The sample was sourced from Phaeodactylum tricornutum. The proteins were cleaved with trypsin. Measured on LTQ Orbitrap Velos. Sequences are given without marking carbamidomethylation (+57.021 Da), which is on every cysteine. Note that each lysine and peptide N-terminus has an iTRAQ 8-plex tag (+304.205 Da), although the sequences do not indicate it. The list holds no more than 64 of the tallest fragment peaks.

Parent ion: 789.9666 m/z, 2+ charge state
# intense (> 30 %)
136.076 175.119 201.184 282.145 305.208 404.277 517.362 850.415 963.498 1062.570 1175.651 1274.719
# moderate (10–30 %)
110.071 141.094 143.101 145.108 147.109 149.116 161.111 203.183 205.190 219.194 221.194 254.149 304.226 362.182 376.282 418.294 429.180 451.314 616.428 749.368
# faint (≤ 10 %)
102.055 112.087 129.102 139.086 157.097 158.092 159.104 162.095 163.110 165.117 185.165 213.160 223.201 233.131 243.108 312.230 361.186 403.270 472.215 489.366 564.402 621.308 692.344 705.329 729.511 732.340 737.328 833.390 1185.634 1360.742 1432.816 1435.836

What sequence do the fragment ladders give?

Precursor m/z = 789.9666, charge = 2+, neutral mass = 1577.919 Da.

y ions in order from the C-terminus, measured from water plus a proton (19.018):
y1 175.119: +156.101 = R
y(n) 621.308: +446.189 = a stretch that the mass alone does not identify
y(n) 692.344: +71.036 = A
y(n) 749.368: +57.024 = G
y(n) 850.415: +101.047 = T
y(n) 963.498: +113.083 = L/I
y(n) 1062.570: +99.072 = V
y(n) 1175.651: +113.081 = L/I
MH+ exceeds the last y ion by 403.27, corresponding to V with the terminal +304.21

b series, read from the N-terminus, starting from a proton (1.007):
b1 404.277: +403.270 = V with the terminal +304.21
b2 517.362: +113.085 = L/I
b3 616.428: +99.066 = V
b4 729.511: +113.083 = L/I

So far the sequence reads VLVLTGA[446.189]R, with masses in place of the unread parts. Each L may be isoleucine.

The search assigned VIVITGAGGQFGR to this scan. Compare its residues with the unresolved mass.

The gap of 446.189 is GGQFG, calculated 446.191.
The peptide's calculated mass is 1577.920 Da.

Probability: 99%
Annotation: 112.087 (immonium R-NH3), 158.092 (y1-NH3), 175.119 (y1), 185.165 (int(IV-CO)), 213.160 (int(IV)), 243.108 (int(GGQ)), 362.182 (y3-NH3), 376.282 (a1), 404.277 (b1), 489.366 (a2), 517.362 (b2), 616.428 (b3), 621.308 (y6), 692.344 (y7), 729.511 (b4), 732.340 (y8-NH3), 749.368 (y8), 833.390 (y9-NH3), 850.415 (y9), 963.498 (y10), 1062.570 (y11), 1175.651 (y12)